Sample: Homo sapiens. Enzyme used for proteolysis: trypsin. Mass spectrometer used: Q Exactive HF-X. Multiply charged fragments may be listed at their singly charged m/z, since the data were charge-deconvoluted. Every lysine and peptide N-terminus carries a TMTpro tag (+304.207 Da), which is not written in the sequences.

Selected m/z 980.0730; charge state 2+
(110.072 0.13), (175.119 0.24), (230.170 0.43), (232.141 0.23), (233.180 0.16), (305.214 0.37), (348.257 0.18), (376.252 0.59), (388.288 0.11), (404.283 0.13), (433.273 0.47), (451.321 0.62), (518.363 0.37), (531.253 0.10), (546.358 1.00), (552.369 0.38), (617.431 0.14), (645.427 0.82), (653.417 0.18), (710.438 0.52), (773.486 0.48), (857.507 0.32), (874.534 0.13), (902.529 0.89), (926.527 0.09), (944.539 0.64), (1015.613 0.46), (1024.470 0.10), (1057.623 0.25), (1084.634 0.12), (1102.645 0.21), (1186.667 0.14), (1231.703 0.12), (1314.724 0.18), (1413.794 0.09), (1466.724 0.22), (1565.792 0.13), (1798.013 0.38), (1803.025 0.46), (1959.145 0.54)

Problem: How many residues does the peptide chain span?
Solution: 13 amino acid residues.

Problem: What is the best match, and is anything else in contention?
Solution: AGLVQEISFGTTK (high)

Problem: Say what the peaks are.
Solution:
546.358,b3
902.529,b6
645.427,b4
944.539,y6
451.321,y1
376.252,b1
1959.145,precursor
710.438,y4
773.486,b5
433.273,b2
1015.613,b7
552.369,y2
518.363,a3
305.214,tag ion
857.507,y5
1057.623,y7
1102.645,b8
348.257,a1
653.417,y3
1314.724,y9
1186.667,y8
617.431,a4
874.534,a6
1084.634,b8-H2O
1231.703,b9-H2O
1413.794,y10
926.527,y6-H2O

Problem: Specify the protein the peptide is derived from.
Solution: T-complex protein 1 subunit epsilon (CCT5, P48643), residues 356 to 368.

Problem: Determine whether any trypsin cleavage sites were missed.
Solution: No missed cleavages.

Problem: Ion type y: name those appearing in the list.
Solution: y1, y2, y3, y4, y5, y6, y7, y8, y9 and y10.